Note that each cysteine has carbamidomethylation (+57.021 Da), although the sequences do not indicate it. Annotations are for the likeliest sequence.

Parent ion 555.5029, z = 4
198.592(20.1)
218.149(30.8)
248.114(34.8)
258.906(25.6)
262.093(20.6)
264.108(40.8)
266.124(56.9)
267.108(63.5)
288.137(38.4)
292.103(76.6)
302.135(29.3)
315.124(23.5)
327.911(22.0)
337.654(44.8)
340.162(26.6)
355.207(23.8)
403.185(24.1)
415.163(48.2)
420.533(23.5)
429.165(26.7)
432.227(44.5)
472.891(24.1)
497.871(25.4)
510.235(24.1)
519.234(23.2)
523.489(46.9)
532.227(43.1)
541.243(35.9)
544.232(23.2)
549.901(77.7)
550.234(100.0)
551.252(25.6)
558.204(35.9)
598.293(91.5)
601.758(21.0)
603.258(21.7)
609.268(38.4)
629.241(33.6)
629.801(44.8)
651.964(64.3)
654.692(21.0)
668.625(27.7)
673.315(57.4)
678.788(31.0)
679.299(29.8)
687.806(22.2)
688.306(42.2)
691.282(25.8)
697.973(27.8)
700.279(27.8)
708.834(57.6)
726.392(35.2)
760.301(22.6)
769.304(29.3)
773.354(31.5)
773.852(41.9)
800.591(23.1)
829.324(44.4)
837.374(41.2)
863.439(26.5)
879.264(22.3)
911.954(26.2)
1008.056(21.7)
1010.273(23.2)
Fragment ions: 218.15 (y2 +AK), 355.21 (y3 +H), 598.29 (y6 +GGE), 726.39 (y7 +K), 863.44 (y8 +H), 432.23 (y8++), 629.80 (y11++ +HEE), 673.32 (y12++ +S), 708.83 (y13++ +A), 472.89 (y13+++), 773.35 (y14++ +E), 651.96 (y18+++), 523.49 (y19++++ +H), 266.12 (b3 +AGH), 403.19 (b4 +H), 532.23 (b5 +E), 603.26 (b6 +A), 302.14 (b6++), 337.65 (b7++ +A), 678.79 (b13++), 541.24 (b15+++ +HK), 248.11 (b3-H2O), 551.25 (precursor-NH3++++), 773.85 (y14++ iso1)
Top candidate: AGHHEAAEASHEEHKGGEHAK (99%)
Mods: none; Elemental formula: C91H135N33O33; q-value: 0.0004; Protein match: Quinol:cytochrome C oxidoreductase (Fjoh_1639, A5FJE2); Protein positions: 64-84; Measured neutral mass: 2217.982 Da; Cleavage: one end was not made by the enzyme; Order not fixed by the main ion series: A1-G2, H11-E13, G16-E18, A20-K21

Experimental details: Sample origin: Flavobacterium johnsoniae UW101. Recorded for this sample: strain: UW101; extract: SDS-PAGE gel bands, trypsin digest. Proteins were digested with trypsin. Source instrument: Orbitrap Fusion Lumos.